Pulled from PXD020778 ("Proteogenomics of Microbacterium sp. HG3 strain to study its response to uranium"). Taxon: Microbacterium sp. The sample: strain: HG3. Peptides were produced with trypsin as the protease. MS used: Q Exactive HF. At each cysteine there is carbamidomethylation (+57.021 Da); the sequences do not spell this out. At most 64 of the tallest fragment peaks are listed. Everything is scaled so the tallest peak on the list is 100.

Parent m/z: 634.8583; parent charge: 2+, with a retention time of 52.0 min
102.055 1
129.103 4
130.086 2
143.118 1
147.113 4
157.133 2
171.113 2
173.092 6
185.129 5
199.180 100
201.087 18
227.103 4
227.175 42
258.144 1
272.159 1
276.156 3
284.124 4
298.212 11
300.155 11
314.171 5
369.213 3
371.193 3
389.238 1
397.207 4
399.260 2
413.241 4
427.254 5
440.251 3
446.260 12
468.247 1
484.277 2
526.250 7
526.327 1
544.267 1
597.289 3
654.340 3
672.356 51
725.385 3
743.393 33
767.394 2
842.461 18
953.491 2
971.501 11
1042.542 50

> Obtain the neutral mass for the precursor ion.
1267.702 Da [(m/z − 1.00728) × 2].

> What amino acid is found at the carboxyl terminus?
K (lysine).

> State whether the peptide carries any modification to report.
No, none to report.

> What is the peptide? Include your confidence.
LIAEVAPEGLEK
Est. probability: 99%

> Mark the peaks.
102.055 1 imm(E)
129.103 4 y1-H2O
130.086 2 y1-NH3
143.118 1 internal VA-CO
147.113 4 y1
157.133 2 internal IA-CO
171.113 2 internal VA
173.092 6 internal AE-CO
185.129 5 internal IA
199.180 100 a2
201.087 18 internal AE
227.103 4 internal PE
227.175 42 b2
258.144 1 y2-H2O
272.159 1 unknown
276.156 3 y2
284.124 4 internal PEG
298.212 11 b3
300.155 11 internal AEV
314.171 5 internal IAE
369.213 3 unknown
371.193 3 internal AEVA
389.238 1 y3
397.207 4 internal EVAP
399.260 2 a4
413.241 4 internal IAEV
427.254 5 b4
440.251 3 unknown
446.260 12 y4
468.247 1 unknown
484.277 2 unknown
526.250 7 internal PEGLE
526.327 1 b5
544.267 1 unknown
597.289 3 unknown
654.340 3 y6-H2O
672.356 51 y6
725.385 3 y7-H2O
743.393 33 y7
767.394 2 unknown
842.461 18 y8
953.491 2 y9-H2O
971.501 11 y9
1042.542 50 y10

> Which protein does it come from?
Aspartate aminotransferase family protein (NMQ05_13280, A0ACD4B3J6, Microbacterium maritypicum), residues 110 to 121 (not unique: other genes encoding it, 3).

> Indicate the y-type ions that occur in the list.
y1, y2, y3, y4, y6, y7, y8, y9 and y10.

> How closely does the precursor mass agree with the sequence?
theoretical_mz=634.8585; error=-0.3 ppm.

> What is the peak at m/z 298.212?
Assignment for m/z 298.212: b3, i.e. the first 3 residues (LIA), charge 1+.